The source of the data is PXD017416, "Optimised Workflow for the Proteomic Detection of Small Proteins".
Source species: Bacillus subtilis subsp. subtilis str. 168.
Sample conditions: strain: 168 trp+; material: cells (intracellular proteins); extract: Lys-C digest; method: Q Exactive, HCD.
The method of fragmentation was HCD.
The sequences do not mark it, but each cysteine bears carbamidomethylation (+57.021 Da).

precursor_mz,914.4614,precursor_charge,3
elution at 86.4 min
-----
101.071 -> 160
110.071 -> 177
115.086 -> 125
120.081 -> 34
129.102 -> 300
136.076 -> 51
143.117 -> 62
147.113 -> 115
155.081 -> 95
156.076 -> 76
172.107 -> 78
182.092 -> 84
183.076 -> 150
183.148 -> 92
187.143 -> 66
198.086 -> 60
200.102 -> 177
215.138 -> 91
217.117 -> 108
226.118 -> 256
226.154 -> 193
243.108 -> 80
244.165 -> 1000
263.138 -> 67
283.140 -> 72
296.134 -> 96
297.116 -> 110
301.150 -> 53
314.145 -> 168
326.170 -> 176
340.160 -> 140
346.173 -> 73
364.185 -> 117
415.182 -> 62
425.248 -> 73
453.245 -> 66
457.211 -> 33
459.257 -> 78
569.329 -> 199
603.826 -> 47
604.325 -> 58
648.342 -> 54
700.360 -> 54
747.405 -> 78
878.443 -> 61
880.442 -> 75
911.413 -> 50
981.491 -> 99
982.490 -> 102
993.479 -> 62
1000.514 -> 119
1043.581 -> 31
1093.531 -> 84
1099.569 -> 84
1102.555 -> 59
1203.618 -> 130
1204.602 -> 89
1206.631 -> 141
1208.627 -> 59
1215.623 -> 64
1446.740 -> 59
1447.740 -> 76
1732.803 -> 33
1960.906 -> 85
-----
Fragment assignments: 101.071 = a1+, 110.071 = imm(H), 129.102 = y1-H2O+, 147.113 = y1+, 172.107 = a2+, 182.092 = b2-H2O+, 183.076 = b2-NH3+, 200.102 = b2+, 226.118 = internal-PQ, 226.154 = y2-H2O+, 243.108 = internal-NQ, 244.165 = y2+, 283.140 = internal-ANP, 296.134 = b3-H2O+, 297.116 = b3-NH3+, 301.150 = internal-VSN, 314.145 = b3+, 326.170 = internal-PLD, 340.160 = internal-NPQ, 453.245 = internal-PQGGI, 457.211 = internal-MPLD, 569.329 = y5+, 648.342 = internal-PIHVSN, 1000.514 = y9+, 1099.569 = y10+
Best match: QANPQGGISNQEAPIHVSNVMPLDPK
Probability correct: 90%
Elemental formula: C117H189N35O39S; Error: +0.8 ppm; Matched intensity: 59%; Cleavages seen: 7 of 25; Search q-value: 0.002; Protein: Large ribosomal subunit protein uL24 (rplX, P0CI78); Species: Bacillus subtilis; Precursor neutral mass: 2740.362 Da; Order taken from the database: Q1-A2, P4-H16, S18-M21, P22-D24